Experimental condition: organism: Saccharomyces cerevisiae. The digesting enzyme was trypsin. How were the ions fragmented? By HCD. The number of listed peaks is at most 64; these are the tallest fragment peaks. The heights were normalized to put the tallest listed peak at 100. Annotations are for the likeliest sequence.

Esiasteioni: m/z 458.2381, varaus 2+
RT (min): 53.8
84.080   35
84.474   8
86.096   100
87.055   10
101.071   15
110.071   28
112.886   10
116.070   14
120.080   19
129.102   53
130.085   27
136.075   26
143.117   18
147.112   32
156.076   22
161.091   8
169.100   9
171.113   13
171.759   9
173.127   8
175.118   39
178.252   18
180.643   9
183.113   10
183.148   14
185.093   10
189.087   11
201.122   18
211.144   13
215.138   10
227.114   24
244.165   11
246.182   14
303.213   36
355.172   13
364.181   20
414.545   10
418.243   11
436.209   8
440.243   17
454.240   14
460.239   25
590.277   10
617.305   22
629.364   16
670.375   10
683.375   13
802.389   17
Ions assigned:
156.08	y1
227.11	y2
355.17	y3
454.24	y4
617.31	y5
802.39	y7
171.11	b2
143.12	a2
86.10	imm L/I
101.07	imm Q
110.07	imm H
136.08	imm Y
Putative peptide: LGQYVQAH
ID confidence: very high, 99%
Elemental formula: C41H62N12O12
Theoretical neutral mass: 914.4610 Da
Precursor mass error: +0.7 ppm
Intensity explained: 34%
Bond coverage: 7 of 7
Precursor neutral mass: 914.462 Da
Order taken from the database: none